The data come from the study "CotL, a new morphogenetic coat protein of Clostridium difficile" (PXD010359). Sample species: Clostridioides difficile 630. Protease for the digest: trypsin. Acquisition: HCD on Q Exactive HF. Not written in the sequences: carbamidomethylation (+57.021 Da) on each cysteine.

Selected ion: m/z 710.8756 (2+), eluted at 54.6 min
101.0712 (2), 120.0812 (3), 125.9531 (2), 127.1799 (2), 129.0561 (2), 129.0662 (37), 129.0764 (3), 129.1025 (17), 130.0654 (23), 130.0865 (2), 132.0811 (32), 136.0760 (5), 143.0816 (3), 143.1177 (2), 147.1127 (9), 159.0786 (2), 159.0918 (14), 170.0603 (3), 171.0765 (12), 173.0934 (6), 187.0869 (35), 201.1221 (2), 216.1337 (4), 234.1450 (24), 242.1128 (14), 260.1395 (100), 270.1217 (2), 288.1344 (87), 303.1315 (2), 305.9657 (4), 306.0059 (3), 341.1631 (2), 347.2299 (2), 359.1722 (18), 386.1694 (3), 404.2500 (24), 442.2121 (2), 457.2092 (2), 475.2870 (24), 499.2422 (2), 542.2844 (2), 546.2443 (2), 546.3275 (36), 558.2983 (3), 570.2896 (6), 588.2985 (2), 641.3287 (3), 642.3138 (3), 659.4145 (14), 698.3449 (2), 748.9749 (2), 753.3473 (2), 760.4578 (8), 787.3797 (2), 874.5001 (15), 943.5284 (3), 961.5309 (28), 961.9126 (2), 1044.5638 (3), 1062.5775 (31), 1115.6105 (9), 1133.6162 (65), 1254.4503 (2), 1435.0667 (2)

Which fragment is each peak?
y1 147.11, y2 234.15, y3 347.23, y4 404.25, y5 475.29, y6 546.33, y7 659.41, y8 760.46, y9 874.50, y10 961.53, y11 1062.58, y12 1133.62, b2 288.13, b3 359.17, y1-H2O 129.10, y1-NH3 130.09, y2-H2O 216.13, y10-H2O 943.53, y11-H2O 1044.56, y12-H2O 1115.61, b2-H2O 270.12, b3-H2O 341.16, b4-H2O 442.21, a2 260.14, int. AG-CO 101.07, int. AG 129.07, int. AA 143.08, int. AT 173.09, int. IS 201.12, int. TSN 303.13, immonium W 159.09

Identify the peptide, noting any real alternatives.
* TWATSNTIAAGISK | 99%

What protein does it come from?
Electron transfer flavoprotein small subunit (etfB1, Q188I4), residues 95 to 108.

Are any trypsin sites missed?
None present.

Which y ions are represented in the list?
y1, y2, y3, y4, y5, y6, y7, y8, y9, y10, y11 and y12.